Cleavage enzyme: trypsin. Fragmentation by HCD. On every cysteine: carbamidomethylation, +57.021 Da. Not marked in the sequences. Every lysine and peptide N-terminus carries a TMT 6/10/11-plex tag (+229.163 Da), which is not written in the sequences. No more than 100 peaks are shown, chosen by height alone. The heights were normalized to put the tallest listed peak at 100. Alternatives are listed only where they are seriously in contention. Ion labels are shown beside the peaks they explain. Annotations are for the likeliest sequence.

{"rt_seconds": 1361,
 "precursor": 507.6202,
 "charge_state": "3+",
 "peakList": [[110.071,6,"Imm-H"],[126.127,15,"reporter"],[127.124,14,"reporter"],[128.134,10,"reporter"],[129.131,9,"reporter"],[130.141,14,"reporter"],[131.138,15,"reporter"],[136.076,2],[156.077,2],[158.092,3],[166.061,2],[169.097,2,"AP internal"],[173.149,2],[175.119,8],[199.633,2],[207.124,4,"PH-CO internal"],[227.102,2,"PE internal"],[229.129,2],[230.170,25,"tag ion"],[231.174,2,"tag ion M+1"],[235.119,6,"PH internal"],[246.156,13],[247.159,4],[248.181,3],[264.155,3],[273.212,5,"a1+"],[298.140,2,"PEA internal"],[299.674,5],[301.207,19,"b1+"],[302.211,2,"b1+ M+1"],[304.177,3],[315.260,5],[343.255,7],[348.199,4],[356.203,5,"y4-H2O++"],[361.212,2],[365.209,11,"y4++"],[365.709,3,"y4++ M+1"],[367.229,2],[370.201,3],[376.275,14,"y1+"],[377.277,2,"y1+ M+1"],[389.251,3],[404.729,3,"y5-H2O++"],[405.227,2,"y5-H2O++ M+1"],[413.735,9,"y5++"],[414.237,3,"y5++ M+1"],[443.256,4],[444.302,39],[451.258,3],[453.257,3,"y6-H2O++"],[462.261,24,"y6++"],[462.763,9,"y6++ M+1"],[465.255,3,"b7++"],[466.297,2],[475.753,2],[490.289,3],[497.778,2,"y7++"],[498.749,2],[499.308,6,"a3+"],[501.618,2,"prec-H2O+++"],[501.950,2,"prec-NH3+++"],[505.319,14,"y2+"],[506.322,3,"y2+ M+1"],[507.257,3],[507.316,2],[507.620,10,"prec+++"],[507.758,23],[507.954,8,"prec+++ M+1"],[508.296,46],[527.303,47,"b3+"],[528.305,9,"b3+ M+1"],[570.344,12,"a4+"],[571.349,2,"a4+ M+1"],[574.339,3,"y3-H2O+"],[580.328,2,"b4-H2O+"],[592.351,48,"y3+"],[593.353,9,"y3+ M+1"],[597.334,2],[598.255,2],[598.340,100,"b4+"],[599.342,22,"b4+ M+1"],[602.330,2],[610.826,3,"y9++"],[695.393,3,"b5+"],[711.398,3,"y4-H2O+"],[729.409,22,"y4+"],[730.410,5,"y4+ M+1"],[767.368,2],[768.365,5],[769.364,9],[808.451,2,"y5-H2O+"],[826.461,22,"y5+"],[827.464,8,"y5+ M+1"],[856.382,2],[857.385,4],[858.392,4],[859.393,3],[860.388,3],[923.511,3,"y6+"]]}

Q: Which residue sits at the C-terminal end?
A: K, that is, lysine.

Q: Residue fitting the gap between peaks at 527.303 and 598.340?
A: For a gap of 71.037, the match is alanine (A), with residue mass 71.037.

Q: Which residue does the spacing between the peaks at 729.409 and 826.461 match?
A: Gap 97.052: proline (P), residue mass 97.053.

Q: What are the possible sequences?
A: APEAPPHSEK [almost certain, 99%]

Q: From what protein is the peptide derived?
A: SPATS2-like protein (Spats2l, Q91WJ7, Mus musculus), residues 498 to 507.

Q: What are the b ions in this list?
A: b1, b3, b4, b5 and b7.

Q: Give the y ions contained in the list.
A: y1, y2, y3, y4, y5, y6, y7 and y9.